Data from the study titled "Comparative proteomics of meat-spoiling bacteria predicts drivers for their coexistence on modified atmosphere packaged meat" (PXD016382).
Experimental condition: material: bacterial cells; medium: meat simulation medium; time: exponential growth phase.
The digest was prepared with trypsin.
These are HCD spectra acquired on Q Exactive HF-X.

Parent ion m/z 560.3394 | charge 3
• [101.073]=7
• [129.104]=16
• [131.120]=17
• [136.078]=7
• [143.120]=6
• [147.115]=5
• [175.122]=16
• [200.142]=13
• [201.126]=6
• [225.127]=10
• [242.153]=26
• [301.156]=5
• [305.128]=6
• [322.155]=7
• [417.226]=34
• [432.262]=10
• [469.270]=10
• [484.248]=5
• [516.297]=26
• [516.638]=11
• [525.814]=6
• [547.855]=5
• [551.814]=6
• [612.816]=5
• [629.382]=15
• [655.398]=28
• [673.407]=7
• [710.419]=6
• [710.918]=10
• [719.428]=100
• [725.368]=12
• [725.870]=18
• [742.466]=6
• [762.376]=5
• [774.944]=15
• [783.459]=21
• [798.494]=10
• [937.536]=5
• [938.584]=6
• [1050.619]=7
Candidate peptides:
1. IQQSQRPVIIVGGGAR (0.99)
Formula: C72H127N25O21
Calculated mass: 1677.9638 Da
Mass error: +19.4 ppm
Explained intensity: 67%
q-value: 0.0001
From protein: 3D-(3,5/4)-trihydroxycyclohexane-1,2-dione acylhydrolase (Decyclizing) (iolD, A0A1D2LCV4)
Protein positions: 226-241
Measured neutral mass: 1677.996 Da
Residues whose order the peaks leave open: S4-Q5, P7-V8, G12-A15
Annotated peaks:
• [101.073]=7 (imm Q)
• [129.104]=16 (none)
• [131.120]=17 (none)
• [136.078]=7 (none)
• [143.120]=6 (none)
• [147.115]=5 (none)
• [175.122]=16 (y1+)
• [200.142]=13 (none)
• [201.126]=6 (none)
• [225.127]=10 (b2-NH3+)
• [242.153]=26 (b2+)
• [301.156]=5 (none)
• [305.128]=6 (none)
• [322.155]=7 (none)
• [417.226]=34 (y5+)
• [432.262]=10 (none)
• [469.270]=10 (b8++)
• [484.248]=5 (none)
• [516.297]=26 (y6+)
• [516.638]=11 (none)
• [525.814]=6 (b9++)
• [547.855]=5 (y11++)
• [551.814]=6 (none)
• [612.816]=5 (none)
• [629.382]=15 (y7+)
• [655.398]=28 (y13++)
• [673.407]=7 (none)
• [710.419]=6 (y14-H2O++)
• [710.918]=10 (y14-NH3++)
• [719.428]=100 (y14++)
• [725.368]=12 (none)
• [725.870]=18 (none)
• [742.466]=6 (y8+)
• [762.376]=5 (none)
• [774.944]=15 (y15-NH3++)
• [783.459]=21 (y15++)
• [798.494]=10 (none)
• [937.536]=5 (b8+)
• [938.584]=6 (y10+)
• [1050.619]=7 (b9+)